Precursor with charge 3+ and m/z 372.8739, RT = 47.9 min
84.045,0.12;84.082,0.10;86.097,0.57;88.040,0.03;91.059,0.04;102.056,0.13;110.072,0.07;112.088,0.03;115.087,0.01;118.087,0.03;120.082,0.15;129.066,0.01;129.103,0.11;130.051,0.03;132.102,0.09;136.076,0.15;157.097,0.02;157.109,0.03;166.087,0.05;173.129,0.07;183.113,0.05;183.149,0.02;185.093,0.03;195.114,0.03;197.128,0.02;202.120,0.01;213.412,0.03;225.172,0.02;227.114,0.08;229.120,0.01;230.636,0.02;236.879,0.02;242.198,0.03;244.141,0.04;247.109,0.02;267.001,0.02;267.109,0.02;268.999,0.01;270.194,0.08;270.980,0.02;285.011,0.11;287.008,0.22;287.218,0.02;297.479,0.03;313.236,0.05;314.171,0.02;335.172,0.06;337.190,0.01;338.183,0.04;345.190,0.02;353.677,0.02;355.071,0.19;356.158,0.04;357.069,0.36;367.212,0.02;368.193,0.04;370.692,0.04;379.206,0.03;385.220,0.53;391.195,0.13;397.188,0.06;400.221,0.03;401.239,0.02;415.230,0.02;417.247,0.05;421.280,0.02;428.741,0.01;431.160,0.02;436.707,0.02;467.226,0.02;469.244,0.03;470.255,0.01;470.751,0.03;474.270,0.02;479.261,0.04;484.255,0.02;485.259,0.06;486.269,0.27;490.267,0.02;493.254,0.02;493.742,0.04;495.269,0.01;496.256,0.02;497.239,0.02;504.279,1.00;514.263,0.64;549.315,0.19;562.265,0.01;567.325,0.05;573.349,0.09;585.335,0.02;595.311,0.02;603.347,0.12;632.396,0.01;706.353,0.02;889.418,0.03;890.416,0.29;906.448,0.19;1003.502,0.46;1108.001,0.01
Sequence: RLDEVSREL
Certainty: confident
Modifications: none | Molecular formula: C46H81N15O17 | Calculated mass: 1115.5935 Da | Precursor mass error: +5.7 ppm | Share of listed intensity explained: 47% | Bonds covered: 7 of 8 | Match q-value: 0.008 | Source protein: Ribosome-binding protein 1 (RRBP1, Q9P2E9) | Taxon: Homo sapiens | Observed mass: 1115.600 Da
Assigned peaks: imm(E-H2O) (84.045) | imm(L/I) (86.097) | imm(D) (88.040) | imm(E) (102.056) | imm(R-NH3) (112.088) | y1 (132.102) | internal LD (229.120) | a2 (242.198) | internal SR (244.141) | b2 (270.194) | b3-H2O (367.212) | b3-NH3 (368.193) | b3 (385.220) | y3-NH3 (400.221) | y3 (417.247) | b7²⁺ (428.741) | b8-H2O²⁺ (484.255) | y4-H2O (486.269) | b8²⁺ (493.254) | b4-H2O (496.256) | b4-NH3 (497.239) | y4 (504.279) | b4 (514.263) | y5-H2O (585.335) | y5 (603.347)

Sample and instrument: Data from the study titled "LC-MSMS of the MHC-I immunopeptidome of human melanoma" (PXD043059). Species: Homo sapiens. Sample conditions: extract: MHC class I immunoprecipitated peptides. No protease was used to prepare these peptides. Data acquired on orbitrap.